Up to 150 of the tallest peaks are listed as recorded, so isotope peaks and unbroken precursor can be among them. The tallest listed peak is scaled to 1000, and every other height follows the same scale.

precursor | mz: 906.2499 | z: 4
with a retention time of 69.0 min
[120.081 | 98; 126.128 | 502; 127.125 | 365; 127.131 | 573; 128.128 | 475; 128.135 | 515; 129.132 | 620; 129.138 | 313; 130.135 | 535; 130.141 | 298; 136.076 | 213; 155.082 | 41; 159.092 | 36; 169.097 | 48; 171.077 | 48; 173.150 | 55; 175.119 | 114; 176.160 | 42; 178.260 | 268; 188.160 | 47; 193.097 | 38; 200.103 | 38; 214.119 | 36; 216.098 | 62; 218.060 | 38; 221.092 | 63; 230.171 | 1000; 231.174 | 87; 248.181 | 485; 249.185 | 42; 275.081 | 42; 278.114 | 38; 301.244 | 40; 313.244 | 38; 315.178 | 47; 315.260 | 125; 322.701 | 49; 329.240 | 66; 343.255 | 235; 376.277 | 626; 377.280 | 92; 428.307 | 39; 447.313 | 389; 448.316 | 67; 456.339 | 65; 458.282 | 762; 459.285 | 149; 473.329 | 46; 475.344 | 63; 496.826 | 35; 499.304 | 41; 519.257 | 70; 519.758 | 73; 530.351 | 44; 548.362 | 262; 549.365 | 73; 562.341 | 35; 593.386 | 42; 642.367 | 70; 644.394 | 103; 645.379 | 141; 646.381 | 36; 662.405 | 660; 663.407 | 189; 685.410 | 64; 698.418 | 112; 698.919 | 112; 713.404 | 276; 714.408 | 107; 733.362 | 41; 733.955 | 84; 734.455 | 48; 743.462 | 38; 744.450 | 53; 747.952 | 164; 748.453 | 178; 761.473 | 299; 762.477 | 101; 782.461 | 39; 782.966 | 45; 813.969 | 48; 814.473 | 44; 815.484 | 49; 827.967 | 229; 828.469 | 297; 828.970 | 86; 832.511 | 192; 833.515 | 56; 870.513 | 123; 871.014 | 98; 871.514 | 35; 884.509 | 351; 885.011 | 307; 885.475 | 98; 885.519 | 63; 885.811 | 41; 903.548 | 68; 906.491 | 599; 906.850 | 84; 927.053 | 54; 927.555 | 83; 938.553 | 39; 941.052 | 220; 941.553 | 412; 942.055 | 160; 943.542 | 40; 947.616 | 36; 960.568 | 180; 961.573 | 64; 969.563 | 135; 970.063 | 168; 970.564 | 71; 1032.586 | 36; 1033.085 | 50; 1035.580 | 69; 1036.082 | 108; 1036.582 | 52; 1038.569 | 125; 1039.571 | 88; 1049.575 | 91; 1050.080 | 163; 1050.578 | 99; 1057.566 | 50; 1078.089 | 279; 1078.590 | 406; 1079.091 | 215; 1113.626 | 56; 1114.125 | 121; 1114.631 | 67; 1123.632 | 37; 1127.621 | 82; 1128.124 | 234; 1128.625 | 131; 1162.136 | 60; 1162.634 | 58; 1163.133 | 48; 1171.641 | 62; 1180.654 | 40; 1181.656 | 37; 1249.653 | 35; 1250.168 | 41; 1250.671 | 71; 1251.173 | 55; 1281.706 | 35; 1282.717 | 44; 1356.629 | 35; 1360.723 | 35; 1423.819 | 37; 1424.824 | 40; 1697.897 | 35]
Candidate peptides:
- [+229.1629]-IDPSAPLDK[+229.1629]VC[+57.0215]LLGC[+57.0215]GVSTGYGAAVNTAK[+229.1629] | very high, 99%
Mods: a TMT 6/10/11-plex tag on the N-terminus, a TMT 6/10/11-plex tag on K9, carbamidomethylation on C11, carbamidomethylation on C15 and a TMT 6/10/11-plex tag on K29 | Theoretical neutral mass: 3620.9515 Da | Precursor mass error: +5.2 ppm | Matched intensity: 77% | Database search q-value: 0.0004 | Measured neutral mass: 3620.970 Da
Labelled peaks:
| m/z | ion |
|---|---|
| 126.128 | reporter ion |
| 127.125 | reporter ion |
| 127.131 | reporter ion |
| 128.128 | reporter ion |
| 128.135 | reporter ion |
| 129.132 | reporter ion |
| 129.138 | reporter ion |
| 130.135 | reporter ion |
| 130.141 | reporter ion |
| 136.076 | Imm-Y |
| 169.097 | int. AP |
| 193.097 | int. GY-CO |
| 200.103 | int. GAA |
| 214.119 | int. VN |
| 216.098 | int. NT |
| 218.060 | int. GC[+57.0215] |
| 221.092 | int. GY |
| 230.171 | intact tag |
| 231.174 | intact tag iso1 |
| 275.081 | int. GC[+57.0215]G |
| 278.114 | int. GYG |
| 315.260 | a1 |
| 322.701 | y4-H2O++ |
| 343.255 | b1 |
| 376.277 | y1 |
| 377.280 | y1 iso1 |
| 447.313 | y2 |
| 448.316 | y2 iso1 |
| 458.282 | b2 |
| 459.285 | b2 iso1 |
| 530.351 | y3-H2O |
| 548.362 | y3 |
| 549.365 | y3 iso1 |
| 642.367 | b4 |
| 644.394 | y4-H2O |
| 645.379 | y4-NH3 |
| 646.381 | y4-NH3 iso1 |
| 662.405 | y4 |
| 663.407 | y4 iso1 |
| 685.410 | a5 |
| 698.418 | b9++ |
| 698.919 | b9++ iso1 |
| 713.404 | b5 |
| 714.408 | b5 iso1 |
| 743.462 | y5-H2O |
| 744.450 | y5-NH3 |
| 747.952 | b10++ |
| 748.453 | b10++ iso1 |
| 761.473 | y5 |
| 762.477 | y5 iso1 |
| 815.484 | y6-NH3 |
| 827.967 | b11++ |
| 828.469 | b11++ iso1 |
| 828.970 | b11++ iso2 |
| 832.511 | y6 |
| 833.515 | y6 iso1 |
| 884.509 | b12++ |
| 885.011 | b12++ iso1 |
| 885.519 | b12++ iso2 |
| 903.548 | y7 |
| 941.052 | b13++ |
| 941.553 | b13++ iso1 |
| 942.055 | b13++ iso2 |
| 943.542 | y8-NH3 |
| 960.568 | y8 |
| 961.573 | y8 iso1 |
| 969.563 | b14++ |
| 970.063 | b14++ iso1 |
| 970.564 | b14++ iso2 |
| 1038.569 | b8 |
| 1039.571 | b8 iso1 |
| 1049.575 | b15++ |
| 1050.080 | b15++ iso1 |
| 1050.578 | b15++ iso2 |
| 1078.089 | b16++ |
| 1078.590 | b16++ iso1 |
| 1079.091 | b16++ iso2 |
| 1123.632 | y9 |
| 1127.621 | b17++ |
| 1162.136 | b18-H2O++ |
| 1162.634 | b18-H2O++ iso1 |
| 1163.133 | b18-H2O++ iso2 |
| 1180.654 | y10 |
| 1181.656 | y10 iso1 |
| 1281.706 | y11 |
| 1282.717 | y11 iso1 |

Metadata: organism=Cricetulus griseus. Recorded for this sample: tmt channels: CHO-K1-IgG cells, CHL-YN-IgG cells, lung tissue (triplicates); fraction: 24. Proteins were digested with trypsin. Mass spectrometer: Orbitrap Fusion Lumos. Fragmentation method: HCD.